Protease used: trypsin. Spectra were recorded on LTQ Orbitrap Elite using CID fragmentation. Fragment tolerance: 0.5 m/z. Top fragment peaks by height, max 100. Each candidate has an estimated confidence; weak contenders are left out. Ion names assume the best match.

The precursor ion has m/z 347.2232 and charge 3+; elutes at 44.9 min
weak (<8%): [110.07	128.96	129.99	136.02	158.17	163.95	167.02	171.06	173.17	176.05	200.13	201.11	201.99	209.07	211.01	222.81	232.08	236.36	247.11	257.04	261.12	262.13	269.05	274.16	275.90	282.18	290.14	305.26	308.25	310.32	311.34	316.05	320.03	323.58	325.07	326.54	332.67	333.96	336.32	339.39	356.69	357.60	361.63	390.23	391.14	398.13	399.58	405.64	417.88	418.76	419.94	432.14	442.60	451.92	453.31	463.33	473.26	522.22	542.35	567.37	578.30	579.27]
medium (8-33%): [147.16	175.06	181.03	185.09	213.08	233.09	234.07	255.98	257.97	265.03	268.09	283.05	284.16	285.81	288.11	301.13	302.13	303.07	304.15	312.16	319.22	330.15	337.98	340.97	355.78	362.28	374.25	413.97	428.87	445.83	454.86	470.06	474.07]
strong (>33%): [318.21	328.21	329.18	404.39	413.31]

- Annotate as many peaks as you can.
  y1+ at 147.16 | y2+ at 261.12 | y5++ at 285.81 | a3+ at 329.18 | y3+ at 374.25 | b4+ at 470.06 | y4+ at 473.26 | b5+ at 567.37

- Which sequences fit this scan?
  KLDLPVLNK (0.95)